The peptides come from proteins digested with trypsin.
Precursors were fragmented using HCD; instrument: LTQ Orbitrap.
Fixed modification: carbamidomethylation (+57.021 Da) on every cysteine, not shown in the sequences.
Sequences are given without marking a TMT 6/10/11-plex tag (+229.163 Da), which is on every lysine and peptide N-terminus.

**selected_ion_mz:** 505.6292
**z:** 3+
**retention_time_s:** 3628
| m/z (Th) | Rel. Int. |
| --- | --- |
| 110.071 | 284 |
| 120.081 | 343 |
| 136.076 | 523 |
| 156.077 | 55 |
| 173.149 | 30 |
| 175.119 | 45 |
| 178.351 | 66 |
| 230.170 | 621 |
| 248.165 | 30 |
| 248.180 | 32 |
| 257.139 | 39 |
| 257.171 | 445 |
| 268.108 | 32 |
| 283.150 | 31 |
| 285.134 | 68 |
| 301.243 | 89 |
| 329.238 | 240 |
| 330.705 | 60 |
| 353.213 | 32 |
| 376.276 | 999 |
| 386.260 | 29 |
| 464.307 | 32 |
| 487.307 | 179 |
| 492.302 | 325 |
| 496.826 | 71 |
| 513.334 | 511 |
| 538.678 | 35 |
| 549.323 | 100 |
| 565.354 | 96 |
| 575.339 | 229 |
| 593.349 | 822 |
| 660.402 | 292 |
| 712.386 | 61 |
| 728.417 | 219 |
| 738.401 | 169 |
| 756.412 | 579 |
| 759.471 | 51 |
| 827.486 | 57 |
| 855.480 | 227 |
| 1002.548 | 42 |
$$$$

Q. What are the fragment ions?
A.
  376.276 y1
  513.334 y2
  257.171 y2^2
  660.402 y3
  330.705 y3^2
  759.471 y4
  329.238 b1
  492.302 b2
  593.349 b3
  756.412 b4
  855.480 b5
  1002.548 b6
  575.339 b3-H2O
  738.401 b4-H2O
  301.243 a1
  464.307 a2
  565.354 a3
  728.417 a4
  827.486 a5
  257.139 int. FH-CO
  285.134 int. FH
  110.071 H immonium
  120.081 F immonium
  136.076 Y immonium
  230.170 whole tag

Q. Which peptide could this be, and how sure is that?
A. VYTYVFHK [firm]

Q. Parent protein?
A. WD repeat-containing protein 19 (WDR19, Q8NEZ3, Homo sapiens), residues 581 to 588.

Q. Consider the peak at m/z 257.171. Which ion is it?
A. The peak at m/z 257.171 comes from y2^2, that is, the last 2 residues (HK), charge 2+.

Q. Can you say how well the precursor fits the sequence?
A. The theoretical value, m/z 505.6306, yields a relative error of -2.7 ppm.

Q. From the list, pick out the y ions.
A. y1, y2, y3 and y4.